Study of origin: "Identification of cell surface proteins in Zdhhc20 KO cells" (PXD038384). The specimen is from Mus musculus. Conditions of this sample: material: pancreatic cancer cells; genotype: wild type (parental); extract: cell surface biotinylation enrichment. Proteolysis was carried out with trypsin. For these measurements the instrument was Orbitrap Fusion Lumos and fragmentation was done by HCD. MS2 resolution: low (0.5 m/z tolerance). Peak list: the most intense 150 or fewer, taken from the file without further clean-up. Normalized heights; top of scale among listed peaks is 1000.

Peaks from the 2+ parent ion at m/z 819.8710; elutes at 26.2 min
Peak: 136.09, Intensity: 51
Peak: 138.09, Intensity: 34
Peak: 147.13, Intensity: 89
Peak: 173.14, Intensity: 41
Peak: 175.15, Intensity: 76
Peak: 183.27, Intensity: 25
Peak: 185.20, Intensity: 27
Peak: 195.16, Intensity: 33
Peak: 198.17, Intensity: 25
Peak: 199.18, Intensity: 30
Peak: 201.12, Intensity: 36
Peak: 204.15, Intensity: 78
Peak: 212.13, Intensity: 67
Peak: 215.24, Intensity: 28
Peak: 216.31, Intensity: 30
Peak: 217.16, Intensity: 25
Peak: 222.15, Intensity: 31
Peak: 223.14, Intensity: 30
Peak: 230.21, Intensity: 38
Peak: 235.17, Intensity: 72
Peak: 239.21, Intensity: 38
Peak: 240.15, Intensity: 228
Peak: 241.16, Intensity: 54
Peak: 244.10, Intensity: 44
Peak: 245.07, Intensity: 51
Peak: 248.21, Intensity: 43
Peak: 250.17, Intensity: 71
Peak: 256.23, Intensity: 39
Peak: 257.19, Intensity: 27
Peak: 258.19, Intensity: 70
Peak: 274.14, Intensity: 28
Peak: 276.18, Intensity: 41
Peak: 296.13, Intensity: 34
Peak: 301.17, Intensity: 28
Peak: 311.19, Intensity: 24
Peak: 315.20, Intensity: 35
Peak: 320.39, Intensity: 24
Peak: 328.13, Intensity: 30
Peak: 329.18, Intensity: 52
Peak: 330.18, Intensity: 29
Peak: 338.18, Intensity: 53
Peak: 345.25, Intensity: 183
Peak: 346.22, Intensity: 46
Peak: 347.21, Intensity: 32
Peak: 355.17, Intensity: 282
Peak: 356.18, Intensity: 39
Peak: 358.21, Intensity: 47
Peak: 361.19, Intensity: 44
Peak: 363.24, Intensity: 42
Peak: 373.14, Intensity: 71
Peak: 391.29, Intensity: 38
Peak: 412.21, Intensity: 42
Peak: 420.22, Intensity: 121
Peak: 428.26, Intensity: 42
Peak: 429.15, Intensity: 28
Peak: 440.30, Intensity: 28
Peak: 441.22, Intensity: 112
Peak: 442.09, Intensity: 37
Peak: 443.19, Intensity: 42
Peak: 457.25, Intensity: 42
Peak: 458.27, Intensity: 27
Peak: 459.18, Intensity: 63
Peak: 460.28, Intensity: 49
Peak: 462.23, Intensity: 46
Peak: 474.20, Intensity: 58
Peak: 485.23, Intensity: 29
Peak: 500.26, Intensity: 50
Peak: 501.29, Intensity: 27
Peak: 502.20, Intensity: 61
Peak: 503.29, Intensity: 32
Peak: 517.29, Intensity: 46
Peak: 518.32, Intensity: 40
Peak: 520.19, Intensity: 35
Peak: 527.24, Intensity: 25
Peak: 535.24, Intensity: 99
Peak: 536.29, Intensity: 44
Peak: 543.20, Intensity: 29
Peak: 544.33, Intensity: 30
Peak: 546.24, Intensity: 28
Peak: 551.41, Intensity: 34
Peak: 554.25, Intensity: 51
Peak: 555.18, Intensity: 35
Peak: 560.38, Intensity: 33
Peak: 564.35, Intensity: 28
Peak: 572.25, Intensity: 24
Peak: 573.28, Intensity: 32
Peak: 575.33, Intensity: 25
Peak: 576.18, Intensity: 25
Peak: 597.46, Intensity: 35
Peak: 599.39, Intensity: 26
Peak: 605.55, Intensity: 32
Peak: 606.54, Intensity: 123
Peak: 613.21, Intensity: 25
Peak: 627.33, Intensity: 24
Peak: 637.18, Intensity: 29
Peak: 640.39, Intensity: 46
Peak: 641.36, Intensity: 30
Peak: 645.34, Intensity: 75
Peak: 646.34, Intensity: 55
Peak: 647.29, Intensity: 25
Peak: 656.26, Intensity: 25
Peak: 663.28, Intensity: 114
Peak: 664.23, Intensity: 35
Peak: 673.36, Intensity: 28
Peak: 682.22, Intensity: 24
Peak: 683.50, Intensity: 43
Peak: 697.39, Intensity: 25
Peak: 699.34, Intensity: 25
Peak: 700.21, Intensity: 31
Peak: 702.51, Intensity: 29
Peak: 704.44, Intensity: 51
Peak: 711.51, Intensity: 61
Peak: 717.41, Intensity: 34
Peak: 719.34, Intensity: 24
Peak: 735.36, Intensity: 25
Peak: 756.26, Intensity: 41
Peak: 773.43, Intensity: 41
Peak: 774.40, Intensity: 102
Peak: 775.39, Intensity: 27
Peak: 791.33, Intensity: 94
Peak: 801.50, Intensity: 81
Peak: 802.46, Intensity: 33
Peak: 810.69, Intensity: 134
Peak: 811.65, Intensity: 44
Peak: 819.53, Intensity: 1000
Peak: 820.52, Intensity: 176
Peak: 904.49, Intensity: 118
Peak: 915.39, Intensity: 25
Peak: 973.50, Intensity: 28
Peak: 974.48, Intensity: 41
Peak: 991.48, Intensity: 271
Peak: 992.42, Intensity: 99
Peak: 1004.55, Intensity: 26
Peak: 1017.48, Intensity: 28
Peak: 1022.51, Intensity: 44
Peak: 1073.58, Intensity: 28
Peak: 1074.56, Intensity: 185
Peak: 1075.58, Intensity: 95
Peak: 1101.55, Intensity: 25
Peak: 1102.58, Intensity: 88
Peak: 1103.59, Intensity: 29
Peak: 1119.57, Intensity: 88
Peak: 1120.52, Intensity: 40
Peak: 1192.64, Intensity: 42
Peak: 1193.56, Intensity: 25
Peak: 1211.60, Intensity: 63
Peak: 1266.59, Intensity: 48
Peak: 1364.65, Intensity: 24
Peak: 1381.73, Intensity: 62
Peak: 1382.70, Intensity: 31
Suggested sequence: EQDFQSLQQDGLCK (confidence 0.90)
Formula: C68H107N19O26S | Calculated mass: 1637.7355 Da | Precursor mass error: -4.9 ppm | Bond coverage: 12 of 13 | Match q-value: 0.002
Peaks accounted for:
y1	147.13
y2	250.17
y3	363.24
y4	420.22
y5	535.24
y6	663.28
y7	791.33
y8	904.49
y9	991.48
y10	1119.57
y11	1266.59
y12	1381.73
b2	258.19
b3	373.14
b4	520.19
b6	735.36
y6-H2O	645.34
y9-H2O	973.50
y9-NH3	974.48
y10-H2O	1101.55
y12-NH3	1364.65
b2-H2O	240.15
b3-H2O	355.17
b4-H2O	502.20
a2	230.21
y3-H2O or a3	345.25
precursor-H2O(2+)	810.69
y5 isotope	536.29
y6 isotope	664.23
y9 isotope	992.42
y10 isotope	1120.52
y12 isotope	1382.70